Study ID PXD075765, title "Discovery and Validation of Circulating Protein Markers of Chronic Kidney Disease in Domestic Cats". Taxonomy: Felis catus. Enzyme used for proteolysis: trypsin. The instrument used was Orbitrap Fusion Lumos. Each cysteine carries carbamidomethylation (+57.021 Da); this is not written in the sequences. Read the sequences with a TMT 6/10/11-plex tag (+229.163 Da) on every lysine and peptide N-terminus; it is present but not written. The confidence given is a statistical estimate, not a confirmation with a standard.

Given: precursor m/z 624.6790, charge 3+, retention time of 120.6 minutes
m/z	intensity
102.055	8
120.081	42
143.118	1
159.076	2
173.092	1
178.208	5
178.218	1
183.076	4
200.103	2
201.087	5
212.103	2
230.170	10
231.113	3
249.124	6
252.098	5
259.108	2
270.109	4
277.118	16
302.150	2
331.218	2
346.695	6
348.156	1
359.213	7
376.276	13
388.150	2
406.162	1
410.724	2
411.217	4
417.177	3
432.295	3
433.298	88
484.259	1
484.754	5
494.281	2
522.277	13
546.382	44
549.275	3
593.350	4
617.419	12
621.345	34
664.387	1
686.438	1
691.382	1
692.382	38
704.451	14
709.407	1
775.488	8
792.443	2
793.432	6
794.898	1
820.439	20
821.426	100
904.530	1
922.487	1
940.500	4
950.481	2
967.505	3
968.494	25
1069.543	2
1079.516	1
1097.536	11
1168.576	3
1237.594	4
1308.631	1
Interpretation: EYVAQ(deam)FEASALGK
ID confidence: 0.98
Modifications: deamidation on Q5 | Chemical formula: C80[13C]8H136N16[15N]2O26 | Monoisotopic mass: 1871.0082 Da | Intensity explained: 86% | Bonds covered: 12 of 12 | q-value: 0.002 | From protein: Apolipoprotein A-I (APOA1, A0ABI7YH13) | Position in protein: 101-113 | Neutral mass: 1871.015 Da | Order not shown by the fragments: none
Explained peaks:
102.055	8	Imm-E
120.081	42	Imm-F
143.118	1	n/a
159.076	2	internal-AS
173.092	1	internal-AQ(deam)-CO
178.208	5	n/a
178.218	1	n/a
183.076	4	n/a
200.103	2	n/a
201.087	5	internal-AQ(deam)
212.103	2	n/a
230.170	10	cleaved tag
231.113	3	n/a
249.124	6	internal-Q(deam)F-CO
252.098	5	n/a
259.108	2	n/a
270.109	4	n/a
277.118	16	internal-Q(deam)F
302.150	2	n/a
331.218	2	a1
346.695	6	n/a
348.156	1	internal-AQ(deam)F
359.213	7	b1
376.276	13	y1
388.150	2	internal-Q(deam)FE-H2O
406.162	1	internal-Q(deam)FE
410.724	2	n/a
411.217	4	n/a
417.177	3	n/a
432.295	3	n/a
433.298	88	y2
484.259	1	n/a
484.754	5	n/a
494.281	2	a2
522.277	13	b2
546.382	44	y3
549.275	3	n/a
593.350	4	a3
617.419	12	y4
621.345	34	b3
664.387	1	a4
686.438	1	y5-H2O
691.382	1	n/a
692.382	38	b4
704.451	14	y5
709.407	1	n/a
775.488	8	y6
792.443	2	n/a
793.432	6	a5
794.898	1	n/a
820.439	20	n/a
821.426	100	b5
904.530	1	y7
922.487	1	n/a
940.500	4	a6
950.481	2	b6-H2O
967.505	3	n/a
968.494	25	b6
1069.543	2	a7
1079.516	1	b7-H2O
1097.536	11	b7
1168.576	3	b8
1237.594	4	b9-H2O
1308.631	1	b10-H2O